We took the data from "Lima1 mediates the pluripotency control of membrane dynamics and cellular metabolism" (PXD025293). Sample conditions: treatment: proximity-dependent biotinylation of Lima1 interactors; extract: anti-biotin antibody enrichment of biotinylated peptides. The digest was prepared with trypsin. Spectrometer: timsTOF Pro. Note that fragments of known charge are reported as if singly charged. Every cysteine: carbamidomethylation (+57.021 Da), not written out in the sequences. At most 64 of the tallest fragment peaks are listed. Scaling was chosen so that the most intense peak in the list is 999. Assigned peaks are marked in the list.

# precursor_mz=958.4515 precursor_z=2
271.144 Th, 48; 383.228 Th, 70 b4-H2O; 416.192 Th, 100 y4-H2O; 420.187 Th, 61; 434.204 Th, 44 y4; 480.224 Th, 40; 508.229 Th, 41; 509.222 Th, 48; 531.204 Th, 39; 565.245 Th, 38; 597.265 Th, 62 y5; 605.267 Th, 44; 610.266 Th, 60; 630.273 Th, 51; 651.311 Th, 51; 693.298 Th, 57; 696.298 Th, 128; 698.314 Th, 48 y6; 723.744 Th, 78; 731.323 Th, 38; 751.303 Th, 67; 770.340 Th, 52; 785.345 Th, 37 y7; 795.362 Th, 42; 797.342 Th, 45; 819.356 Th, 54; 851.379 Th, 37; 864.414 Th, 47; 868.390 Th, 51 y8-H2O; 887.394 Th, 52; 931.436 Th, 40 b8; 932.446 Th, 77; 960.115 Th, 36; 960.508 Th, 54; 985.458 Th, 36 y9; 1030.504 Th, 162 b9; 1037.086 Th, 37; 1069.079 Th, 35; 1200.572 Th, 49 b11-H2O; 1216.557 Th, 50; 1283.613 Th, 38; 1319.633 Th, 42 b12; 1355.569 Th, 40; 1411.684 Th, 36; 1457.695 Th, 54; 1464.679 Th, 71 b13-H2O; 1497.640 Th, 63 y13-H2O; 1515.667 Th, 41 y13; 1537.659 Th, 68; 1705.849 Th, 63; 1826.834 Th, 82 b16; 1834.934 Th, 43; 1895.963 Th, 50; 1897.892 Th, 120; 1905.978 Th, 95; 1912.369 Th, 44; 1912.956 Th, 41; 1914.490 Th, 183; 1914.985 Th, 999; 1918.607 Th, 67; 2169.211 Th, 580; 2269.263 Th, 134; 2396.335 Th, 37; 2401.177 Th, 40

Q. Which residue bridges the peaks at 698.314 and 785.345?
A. The interval measures 87.031 and matches serine (S), residue mass 87.032.

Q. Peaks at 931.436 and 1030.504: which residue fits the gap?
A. The match is valine (V): gap 99.068, residue mass 99.068.

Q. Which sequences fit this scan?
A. LVTSPCCIVTSTYGWTA (prob. 99%)

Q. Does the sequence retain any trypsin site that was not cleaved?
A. None.

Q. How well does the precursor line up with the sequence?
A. The expected m/z is 958.4501, making the error +1.5 ppm.